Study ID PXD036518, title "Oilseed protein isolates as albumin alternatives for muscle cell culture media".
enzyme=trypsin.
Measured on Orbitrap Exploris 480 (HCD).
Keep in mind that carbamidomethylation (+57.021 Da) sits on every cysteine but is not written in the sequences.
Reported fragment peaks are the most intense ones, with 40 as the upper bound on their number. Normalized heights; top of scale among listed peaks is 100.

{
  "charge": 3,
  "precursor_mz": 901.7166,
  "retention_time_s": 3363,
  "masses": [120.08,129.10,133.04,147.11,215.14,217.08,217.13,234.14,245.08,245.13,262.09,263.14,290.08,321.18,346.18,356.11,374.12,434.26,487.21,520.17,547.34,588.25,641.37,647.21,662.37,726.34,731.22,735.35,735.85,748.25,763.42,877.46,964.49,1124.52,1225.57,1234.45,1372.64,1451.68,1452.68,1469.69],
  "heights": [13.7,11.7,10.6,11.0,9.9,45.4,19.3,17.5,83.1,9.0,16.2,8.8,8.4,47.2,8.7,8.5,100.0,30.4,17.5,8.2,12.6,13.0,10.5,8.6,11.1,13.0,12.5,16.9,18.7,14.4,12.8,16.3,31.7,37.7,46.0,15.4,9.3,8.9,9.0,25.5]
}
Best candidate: DEEITCEENNPFTCSNTDILSSK
Est. probability: 99%
Runners-up: none
Modified residues: only the fixed ones; Elemental formula: C109H171N29O47S2; Share of listed intensity explained: 93%; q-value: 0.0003; Observed mass: 2702.128 Da; Residues whose order the peaks leave open: D1-E2, C6-N10
Fragment annotation: immonium F at 120.08; y1-H2O at 129.10; immonium C(cam) at 133.04; y1 at 147.11; int IT at 215.14; a2 at 217.08; int PF-CO at 217.13; y2 at 234.14; b2 at 245.08; int PF at 245.13; int TC at 262.09; int CE at 290.08; y3 at 321.18; int PFT at 346.18; b3-H2O at 356.11; b3 at 374.12; y4 at 434.26; b4 at 487.21; int TCEE at 520.17; y5 at 547.34; b5 at 588.25; y6 at 662.37; y13-H2O++ at 726.34; y13++ at 735.35; y13++ M+1 at 735.85; y7 at 763.42; y8 at 877.46; y9 at 964.49; y10 at 1124.52; y11 at 1225.57; b10 at 1234.45; y12 at 1372.64; y13-H2O at 1451.68; y13-H2O M+1 at 1452.68; y13 at 1469.69